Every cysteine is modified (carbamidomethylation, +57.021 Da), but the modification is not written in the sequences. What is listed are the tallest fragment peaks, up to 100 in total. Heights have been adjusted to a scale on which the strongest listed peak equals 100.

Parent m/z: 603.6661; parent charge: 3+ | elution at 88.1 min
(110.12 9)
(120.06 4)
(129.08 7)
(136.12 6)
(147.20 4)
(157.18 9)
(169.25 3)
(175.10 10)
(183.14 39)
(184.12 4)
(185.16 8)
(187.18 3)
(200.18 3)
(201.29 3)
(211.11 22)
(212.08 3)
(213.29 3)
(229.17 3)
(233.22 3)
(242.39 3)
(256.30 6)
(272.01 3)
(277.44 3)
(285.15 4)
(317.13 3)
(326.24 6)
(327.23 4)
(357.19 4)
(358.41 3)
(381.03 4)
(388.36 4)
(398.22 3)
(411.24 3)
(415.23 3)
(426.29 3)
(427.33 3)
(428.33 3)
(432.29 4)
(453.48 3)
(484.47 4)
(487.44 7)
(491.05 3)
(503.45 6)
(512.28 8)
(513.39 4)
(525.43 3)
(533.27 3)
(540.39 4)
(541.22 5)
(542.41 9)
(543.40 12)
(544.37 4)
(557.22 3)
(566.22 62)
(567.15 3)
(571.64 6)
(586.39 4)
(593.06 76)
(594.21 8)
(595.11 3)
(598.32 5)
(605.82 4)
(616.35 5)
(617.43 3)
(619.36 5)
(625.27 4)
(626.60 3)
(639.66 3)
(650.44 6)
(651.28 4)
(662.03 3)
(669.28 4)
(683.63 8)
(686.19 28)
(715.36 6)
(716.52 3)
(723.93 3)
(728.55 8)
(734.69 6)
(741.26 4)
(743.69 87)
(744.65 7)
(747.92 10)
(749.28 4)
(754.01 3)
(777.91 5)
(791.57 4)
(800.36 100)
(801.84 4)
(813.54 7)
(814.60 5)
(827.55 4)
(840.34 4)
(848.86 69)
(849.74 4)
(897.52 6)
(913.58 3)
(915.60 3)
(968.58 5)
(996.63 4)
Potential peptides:
1) IPLDADLRDAIELAQR	confident, 99%
Formula: C78H133N23O26
Explained intensity: 57%
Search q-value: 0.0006
Precursor neutral mass: 1807.976 Da
Residues the ladder does not order: A5-D6, L7-R8, A10-I11, E12-Q15
Assignments: 157.18 (y1-H2O) | 175.10 (y1) | 183.14 (a2) | 211.11 (b2) | 566.22 (y15+++) | 593.06 (y10++) | 616.35 (y5) | 625.27 (b6) | 686.19 (y12++) | 743.69 (y13++) | 800.36 (y7) | 848.86 (y15++) | 915.60 (y8)

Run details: This one is from Salmonella phage SPN3US. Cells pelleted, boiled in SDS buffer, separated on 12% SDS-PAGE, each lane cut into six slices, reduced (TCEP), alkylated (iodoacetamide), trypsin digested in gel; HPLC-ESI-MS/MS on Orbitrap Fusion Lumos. Sample details: material: cells; medium: M9CA medium with glucose. Digestion enzyme: trypsin. Measurements were performed with Orbitrap Fusion Lumos as the instrument. MS2 resolution: low (0.5 m/z tolerance).